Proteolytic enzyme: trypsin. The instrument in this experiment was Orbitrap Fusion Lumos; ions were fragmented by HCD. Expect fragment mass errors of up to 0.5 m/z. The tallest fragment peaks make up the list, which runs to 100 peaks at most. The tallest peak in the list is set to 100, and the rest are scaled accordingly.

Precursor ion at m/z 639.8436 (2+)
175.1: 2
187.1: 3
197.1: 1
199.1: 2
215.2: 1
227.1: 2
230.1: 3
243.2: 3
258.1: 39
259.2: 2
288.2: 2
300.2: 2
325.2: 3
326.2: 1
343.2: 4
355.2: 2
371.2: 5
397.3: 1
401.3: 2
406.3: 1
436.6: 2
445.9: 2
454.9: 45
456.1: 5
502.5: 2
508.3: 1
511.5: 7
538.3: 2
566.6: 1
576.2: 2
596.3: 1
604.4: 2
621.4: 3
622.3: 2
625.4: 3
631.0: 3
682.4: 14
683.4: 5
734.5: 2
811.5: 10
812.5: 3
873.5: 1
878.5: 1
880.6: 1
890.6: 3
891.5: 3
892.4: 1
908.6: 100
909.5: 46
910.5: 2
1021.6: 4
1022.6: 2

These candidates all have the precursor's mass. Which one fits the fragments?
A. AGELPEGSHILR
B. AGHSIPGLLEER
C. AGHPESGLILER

A, sequence AGELPEGSHILR.

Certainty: firm
Fragment assignments:
175.1 → y1
230.1 → a3
258.1 → b3
288.2 → y2
343.2 → a4
371.2 → b4
401.3 → y3
454.9 → y8 2+
511.5 → y9 2+
538.3 → y4
604.4 → y11 2+
625.4 → y5
631.0 → p-H2O 2+
682.4 → y6
683.4 → y6 13C
811.5 → y7
812.5 → y7 13C
890.6 → y8-H2O
891.5 → y8-NH3
892.4 → y8-NH3 13C
908.6 → y8
909.5 → y8 13C
1021.6 → y9
1022.6 → y9 13C